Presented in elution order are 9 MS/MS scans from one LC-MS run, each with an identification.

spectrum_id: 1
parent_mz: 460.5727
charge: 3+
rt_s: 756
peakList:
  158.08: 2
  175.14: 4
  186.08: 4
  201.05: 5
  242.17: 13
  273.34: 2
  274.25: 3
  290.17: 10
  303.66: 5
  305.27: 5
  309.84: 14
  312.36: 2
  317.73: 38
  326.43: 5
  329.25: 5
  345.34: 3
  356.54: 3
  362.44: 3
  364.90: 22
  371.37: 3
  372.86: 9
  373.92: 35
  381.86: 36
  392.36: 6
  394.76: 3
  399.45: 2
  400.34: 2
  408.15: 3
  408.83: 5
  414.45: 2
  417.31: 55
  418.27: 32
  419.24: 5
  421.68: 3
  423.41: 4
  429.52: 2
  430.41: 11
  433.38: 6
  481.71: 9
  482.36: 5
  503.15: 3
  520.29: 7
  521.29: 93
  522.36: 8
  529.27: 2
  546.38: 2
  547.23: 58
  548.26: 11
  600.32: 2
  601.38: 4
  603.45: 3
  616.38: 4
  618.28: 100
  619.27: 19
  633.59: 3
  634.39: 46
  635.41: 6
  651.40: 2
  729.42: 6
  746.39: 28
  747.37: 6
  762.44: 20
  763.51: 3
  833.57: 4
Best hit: (itraq8)-SEIQAEQDR - 99%
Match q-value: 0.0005; From protein: MICOS complex subunit Mic60 (Immt, Q3KR86); Protein positions: 410-418
Ion assignments: y5 (618.28); b2 (521.29); y4 (547.23); b5++ (417.31); b3 (634.39); b3++ (317.73); b4++ (381.86); y6++ (373.92); y3 (418.27); y6 (746.39); y6-H2O++ (364.90); b4 (762.44); y5 13C (619.27); y5++ (309.84); y7++ (430.41); y4 13C (548.26); y2 (290.17); b4-H2O++ (372.86); b6++ (481.71); b2 13C (522.36); b3 13C (635.41); y6 13C (747.37); b1 (392.36); y3 13C (419.24); y1 (175.14); b3-H2O (616.38); b5 (833.57); b4 13C (763.51); y4++ (274.25); y1-NH3 (158.08)

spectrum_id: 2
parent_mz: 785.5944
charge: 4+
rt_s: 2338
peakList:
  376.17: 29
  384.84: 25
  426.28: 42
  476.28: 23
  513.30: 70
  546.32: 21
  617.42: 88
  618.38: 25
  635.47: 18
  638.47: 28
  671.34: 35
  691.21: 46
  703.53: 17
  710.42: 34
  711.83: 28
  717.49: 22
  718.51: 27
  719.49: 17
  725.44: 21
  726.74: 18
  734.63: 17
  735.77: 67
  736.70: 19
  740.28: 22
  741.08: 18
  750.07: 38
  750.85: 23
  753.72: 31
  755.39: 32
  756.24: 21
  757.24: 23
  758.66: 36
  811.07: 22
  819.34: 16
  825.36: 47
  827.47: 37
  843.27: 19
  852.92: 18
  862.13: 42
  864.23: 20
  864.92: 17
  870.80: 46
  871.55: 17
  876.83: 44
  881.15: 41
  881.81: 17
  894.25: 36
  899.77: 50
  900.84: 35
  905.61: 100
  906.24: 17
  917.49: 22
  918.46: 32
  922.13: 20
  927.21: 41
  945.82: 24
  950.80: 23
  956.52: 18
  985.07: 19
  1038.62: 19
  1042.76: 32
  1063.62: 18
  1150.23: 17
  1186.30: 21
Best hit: (itraq8)-HC(cam)DSINSDFGSESGGGGDSGSGPSASPGPR - 99%
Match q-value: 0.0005; From protein: Serine/threonine-protein kinase Nek9 (Nek9, A0A8I6AQL7); Protein positions: 10-39
Ion assignments: b8++ (617.42); y5 (513.30); y9 (825.36); b13++ (870.80); y4 (426.28); b12++ (827.47); y7 (671.34); b18++ (1042.76); y8++ (384.84); b5 (917.49); b3 (717.49); b17++ (985.07); b16++ (956.52)

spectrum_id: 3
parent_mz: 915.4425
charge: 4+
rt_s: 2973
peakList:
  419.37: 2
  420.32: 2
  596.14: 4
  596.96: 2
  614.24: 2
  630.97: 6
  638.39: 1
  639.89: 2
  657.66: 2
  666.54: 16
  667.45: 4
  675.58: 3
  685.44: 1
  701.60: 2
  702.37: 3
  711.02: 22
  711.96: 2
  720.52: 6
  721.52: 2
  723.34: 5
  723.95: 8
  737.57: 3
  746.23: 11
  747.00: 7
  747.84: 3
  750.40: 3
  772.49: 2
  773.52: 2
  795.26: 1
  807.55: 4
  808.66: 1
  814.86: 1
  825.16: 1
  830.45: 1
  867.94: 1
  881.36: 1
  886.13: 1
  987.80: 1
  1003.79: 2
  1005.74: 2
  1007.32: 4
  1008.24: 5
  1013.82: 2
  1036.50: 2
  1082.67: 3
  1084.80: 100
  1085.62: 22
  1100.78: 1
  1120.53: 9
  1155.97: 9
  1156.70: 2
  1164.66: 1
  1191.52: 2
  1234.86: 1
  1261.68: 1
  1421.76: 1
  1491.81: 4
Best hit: (itraq8)-NTAESPTGESAAAPGPSGSAC(cam)LDAGRNDDFK(itraq8) - 90%
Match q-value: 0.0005
Ion assignments: y18++ (1084.80); b12++ (711.02); y20++ (1155.97); y19++ (1120.53); b4 (720.52); b5 (807.55); b13 (1491.81); b7 (1005.74); b4 13C (721.52); b1 (419.37); b5 13C (808.66)

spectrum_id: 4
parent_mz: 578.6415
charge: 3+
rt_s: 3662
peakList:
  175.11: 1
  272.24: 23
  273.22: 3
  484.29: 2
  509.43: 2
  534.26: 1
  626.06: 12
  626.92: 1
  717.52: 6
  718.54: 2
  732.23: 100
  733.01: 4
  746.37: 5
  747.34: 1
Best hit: (itraq8)-LIADFRDDPDPR - 90%
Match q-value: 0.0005; From protein: Aspartate aminotransferase, cytoplasmic (Got1, P13221); Protein positions: 21-32
Ion assignments: b10++ (732.23); y2 (272.24); b8++ (626.06); b4 (717.52); y4 (484.29); b4 13C (718.54)

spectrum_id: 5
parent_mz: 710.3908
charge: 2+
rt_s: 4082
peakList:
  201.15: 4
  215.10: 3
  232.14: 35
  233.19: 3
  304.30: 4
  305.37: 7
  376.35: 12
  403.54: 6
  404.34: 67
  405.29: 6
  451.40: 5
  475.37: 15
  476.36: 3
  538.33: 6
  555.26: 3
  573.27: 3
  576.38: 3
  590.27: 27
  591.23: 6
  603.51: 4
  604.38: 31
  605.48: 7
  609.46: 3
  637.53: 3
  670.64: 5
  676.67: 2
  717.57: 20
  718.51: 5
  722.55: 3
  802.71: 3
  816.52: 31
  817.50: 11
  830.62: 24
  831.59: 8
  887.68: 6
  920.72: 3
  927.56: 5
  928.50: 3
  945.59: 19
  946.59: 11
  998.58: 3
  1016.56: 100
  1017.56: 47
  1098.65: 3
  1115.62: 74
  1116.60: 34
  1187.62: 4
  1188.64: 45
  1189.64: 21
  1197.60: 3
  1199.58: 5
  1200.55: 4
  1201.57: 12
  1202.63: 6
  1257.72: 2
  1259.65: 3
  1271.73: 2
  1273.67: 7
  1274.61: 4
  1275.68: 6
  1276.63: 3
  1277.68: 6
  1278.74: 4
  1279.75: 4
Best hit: (itraq8)-VAELLGEGDGR - 99%
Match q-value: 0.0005; From protein: Kinesin light chain 4 (Klc4, Q5PQM2); Protein positions: 506-516
Ion assignments: y10 (1016.56); b1 or y4 (404.34); y10 13C (1017.56); b9 (1188.64); y2 (232.14); b3 (604.38); y8 (816.52); y6 (590.27); b5 (830.62); b9 13C (1189.64); b4 (717.57); y9 (945.59); b2 (475.37); a1 (376.35); y8 13C (817.50); y9 13C (946.59); b5 13C (831.59); b3 13C (605.48); b6 (887.68); y6 13C (591.23); y9-H2O (927.56); b4 13C (718.51); y6-NH3 (573.27); y2-NH3 (215.10); a3 (576.38); b2 13C (476.36)

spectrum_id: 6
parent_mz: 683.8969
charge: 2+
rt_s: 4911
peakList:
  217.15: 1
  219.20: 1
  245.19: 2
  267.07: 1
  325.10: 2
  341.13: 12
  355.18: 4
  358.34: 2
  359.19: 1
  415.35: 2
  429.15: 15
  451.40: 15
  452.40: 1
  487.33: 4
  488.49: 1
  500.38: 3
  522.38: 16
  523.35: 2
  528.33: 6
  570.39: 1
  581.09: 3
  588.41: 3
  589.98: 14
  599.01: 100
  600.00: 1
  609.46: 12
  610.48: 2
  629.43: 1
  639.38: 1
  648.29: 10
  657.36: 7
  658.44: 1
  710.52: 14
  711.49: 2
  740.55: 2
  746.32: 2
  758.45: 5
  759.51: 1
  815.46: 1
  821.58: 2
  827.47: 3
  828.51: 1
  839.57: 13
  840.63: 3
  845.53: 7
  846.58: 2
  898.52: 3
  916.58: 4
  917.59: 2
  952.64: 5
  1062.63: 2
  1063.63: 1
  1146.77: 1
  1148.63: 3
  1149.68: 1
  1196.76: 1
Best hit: (itraq8)-HNTTSAK(itraq8) - 95%
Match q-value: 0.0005; From protein: Telomere-associated protein RIF1 (Rif1, A0A8I6AHX2); Protein positions: 2209-2215
Ion assignments: y2 (522.38); y1 (451.40); y4 (710.52); y3 (609.46); b3 (657.36); b5 (845.53); a2 (528.33); b4 (758.45); b6 (916.58); b5-H2O (827.47); b6-H2O (898.52); y4 13C (711.49); b6 13C (917.59); b4-H2O (740.55); y3 13C (610.48); b5 13C (846.58); y2 13C (523.35); b4 13C (759.51); y1 13C (452.40); b3 13C (658.44)

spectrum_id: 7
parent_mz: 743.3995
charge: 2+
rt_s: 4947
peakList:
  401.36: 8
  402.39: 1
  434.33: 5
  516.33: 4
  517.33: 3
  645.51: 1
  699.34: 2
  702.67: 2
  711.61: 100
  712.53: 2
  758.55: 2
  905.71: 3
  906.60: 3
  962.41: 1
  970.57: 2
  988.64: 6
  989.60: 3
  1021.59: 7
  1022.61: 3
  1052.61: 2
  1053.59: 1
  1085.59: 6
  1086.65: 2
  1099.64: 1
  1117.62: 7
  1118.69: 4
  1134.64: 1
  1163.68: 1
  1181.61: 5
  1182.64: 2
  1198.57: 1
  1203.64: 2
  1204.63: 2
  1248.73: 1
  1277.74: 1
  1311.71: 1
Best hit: (itraq8)-EM(ox)FLEDILR - 90%
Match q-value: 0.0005; From protein: 3'-5' RNA helicase YTHDC2 (Ythdc2, A0A8I5ZKH1); Protein positions: 381-389
Ion assignments: y3 (401.36); b6 (1085.59); b7-NH3 (1181.61); b1 (434.33); y4 (516.33); y7 (905.71); y8 (1052.61); b6 13C (1086.65); b5 (970.57); b7-NH3 13C (1182.64); y3 13C (402.39); b8 (1311.71); y8 13C (1053.59)

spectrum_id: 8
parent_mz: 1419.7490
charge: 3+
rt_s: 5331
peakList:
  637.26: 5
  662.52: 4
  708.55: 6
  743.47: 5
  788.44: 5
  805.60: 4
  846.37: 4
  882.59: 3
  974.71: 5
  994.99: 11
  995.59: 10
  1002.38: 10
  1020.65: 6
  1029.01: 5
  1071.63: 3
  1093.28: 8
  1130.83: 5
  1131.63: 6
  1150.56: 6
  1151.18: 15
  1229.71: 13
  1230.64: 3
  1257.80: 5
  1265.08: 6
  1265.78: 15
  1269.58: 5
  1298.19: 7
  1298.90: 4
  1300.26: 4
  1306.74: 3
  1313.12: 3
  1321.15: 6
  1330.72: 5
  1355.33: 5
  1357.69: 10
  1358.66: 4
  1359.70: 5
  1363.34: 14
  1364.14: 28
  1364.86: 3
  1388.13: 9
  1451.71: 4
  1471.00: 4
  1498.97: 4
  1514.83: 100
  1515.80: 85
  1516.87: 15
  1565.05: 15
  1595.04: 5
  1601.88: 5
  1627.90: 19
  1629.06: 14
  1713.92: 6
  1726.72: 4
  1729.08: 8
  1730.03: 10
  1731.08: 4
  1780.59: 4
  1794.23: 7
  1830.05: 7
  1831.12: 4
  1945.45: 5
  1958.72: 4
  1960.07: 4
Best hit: (itraq8)-GAAGVQNVEVQLENQM(ox)VLVQTTLPSQEVQALLESTGR - 90%
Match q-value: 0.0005; From protein: Copper chaperone for superoxide dismutase (Ccs, Q9JK72); Protein positions: 35-71
Ion assignments: y14 (1514.83); y14 13C (1515.80); y15 (1627.90); b23-H2O++ (1363.34); b10 (1229.71); b16++ (994.99); b11 (1357.69); y16 (1729.08); y17 (1830.05); b19++ (1150.56); b14 (1713.92); y12 (1330.72); y19++ (1029.01); b6 (788.44); y8 (846.37); y6 (662.52); b12 (1471.00); b11 13C (1358.66); y17 13C (1831.12); b22-H2O++ (1306.74); b10 13C (1230.64)

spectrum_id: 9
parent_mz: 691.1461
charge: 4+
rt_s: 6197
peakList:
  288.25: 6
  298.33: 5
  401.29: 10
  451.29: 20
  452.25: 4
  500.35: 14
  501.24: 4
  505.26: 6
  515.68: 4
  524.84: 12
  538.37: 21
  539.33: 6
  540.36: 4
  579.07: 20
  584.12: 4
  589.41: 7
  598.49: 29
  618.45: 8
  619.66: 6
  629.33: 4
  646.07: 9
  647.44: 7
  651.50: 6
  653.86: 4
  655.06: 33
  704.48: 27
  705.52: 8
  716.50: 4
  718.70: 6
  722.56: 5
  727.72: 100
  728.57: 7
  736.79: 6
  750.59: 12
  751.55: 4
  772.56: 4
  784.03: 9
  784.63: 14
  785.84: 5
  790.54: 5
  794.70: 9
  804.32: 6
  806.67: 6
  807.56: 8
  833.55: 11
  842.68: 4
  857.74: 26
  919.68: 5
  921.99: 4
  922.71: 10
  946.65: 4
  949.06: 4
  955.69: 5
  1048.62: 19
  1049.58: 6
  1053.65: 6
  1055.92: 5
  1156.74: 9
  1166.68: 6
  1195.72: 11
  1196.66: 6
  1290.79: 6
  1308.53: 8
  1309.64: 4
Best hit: (itraq8)-AELATEEFLPVTPILEGFVILR - 99%
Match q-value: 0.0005; From protein: 26S proteasome non-ATPase regulatory subunit 2 (Psmd2, Q4FZT9); Protein positions: 880-901
Ion assignments: y13++ (727.72); b9++ (655.06); b8++ (598.49); y6 (704.48); y15++ (857.74); y10++ (579.07); b7 (1048.62); y4 (500.35); b7++ (524.84); y7 (833.55); b8 (1195.72); y3 (401.29); y14++ (784.03); y10 (1156.74); b12-H2O++ (794.70); y6 13C (705.52); b3 (618.45); y5 (647.44); b2 (505.26); b8 13C (1196.66); b9-H2O (1290.79); y2 (288.25); b7 13C (1049.58); b6 (919.68); b5 (790.54); y8 (946.65); b5-H2O (772.56); y16++ (921.99); y4 13C (501.24)

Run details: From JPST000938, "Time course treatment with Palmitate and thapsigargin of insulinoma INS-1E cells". The sample is from Rattus rattus. Proteins digested, iTRAQ 8-plex labelled, pooled, fractionated by liquid chromatography (fractions each run separately), analysed by LC-MS/MS on LTQ Orbitrap Velos. Experimental condition: material: INS-1E insulinoma cells; strain: INS-1E. The sample was digested using trypsin. Recorded with CID fragmentation (instrument: LTQ Orbitrap Velos). MS2 resolution: low (0.5 m/z tolerance).